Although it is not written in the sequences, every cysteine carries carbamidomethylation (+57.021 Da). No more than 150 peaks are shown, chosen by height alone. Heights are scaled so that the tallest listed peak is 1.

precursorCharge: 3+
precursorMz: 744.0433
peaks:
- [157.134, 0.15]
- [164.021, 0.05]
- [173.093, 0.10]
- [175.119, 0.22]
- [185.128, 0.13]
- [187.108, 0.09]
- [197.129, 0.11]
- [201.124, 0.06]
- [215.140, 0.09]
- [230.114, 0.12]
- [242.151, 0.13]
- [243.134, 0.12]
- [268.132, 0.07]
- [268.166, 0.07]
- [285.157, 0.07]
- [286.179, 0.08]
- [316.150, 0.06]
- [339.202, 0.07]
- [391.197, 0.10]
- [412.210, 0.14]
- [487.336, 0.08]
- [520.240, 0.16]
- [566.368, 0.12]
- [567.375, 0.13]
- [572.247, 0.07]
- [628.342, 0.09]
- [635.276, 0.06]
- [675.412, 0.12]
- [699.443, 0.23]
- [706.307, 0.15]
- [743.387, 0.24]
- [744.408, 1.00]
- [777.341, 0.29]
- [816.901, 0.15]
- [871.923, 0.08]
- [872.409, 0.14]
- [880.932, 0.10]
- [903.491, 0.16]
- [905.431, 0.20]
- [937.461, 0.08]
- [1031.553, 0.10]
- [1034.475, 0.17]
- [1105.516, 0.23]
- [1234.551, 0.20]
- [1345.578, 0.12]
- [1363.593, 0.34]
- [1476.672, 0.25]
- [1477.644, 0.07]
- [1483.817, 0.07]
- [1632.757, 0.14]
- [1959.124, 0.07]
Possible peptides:
  LATALQK(+27.99)LEEAEKAADESER	90%
Modified residues: formylation on K7
Molecular formula: C93H156N26O37
Theoretical neutral mass: 2229.1125 Da
Precursor mass error: -2.0 ppm
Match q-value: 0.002
Residues whose order the peaks leave open: L1-A2, S18-E19
Fragment assignments: y1 = 175.119, y3 = 391.197, y4 = 520.240, y5 = 635.276, y6 = 706.307, y7 = 777.341, y8 = 905.431, y9 = 1034.475, y10 = 1105.516, y11 = 1234.551, y12 = 1363.593, y13 = 1476.672, y14 = 1632.757, y14^2 = 816.901, y15^2 = 880.932, y16^2 = 937.461, b2 = 185.128, b3 = 286.179, y12-H2O = 1345.578, y15-H2O^2 = 871.923, y15-NH3^2 = 872.409, b3-H2O = 268.166, b4-H2O = 339.202, a2 = 157.134, AT internal = 173.093, LE-CO internal = 215.140, LQ internal = 242.151, LE internal = 243.134, QK(+27.99) internal = 285.157

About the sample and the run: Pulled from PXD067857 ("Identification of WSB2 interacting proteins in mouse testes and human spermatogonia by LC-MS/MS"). The study covers Homo sapiens and Mus musculus. Sample conditions: material: testis lysate; treatment: anti-WSB2 pull-down. Peptides were produced with trypsin as the protease. Spectrometer: Orbitrap Fusion Lumos. Charge deconvolution was applied to those fragments whose charge was readable.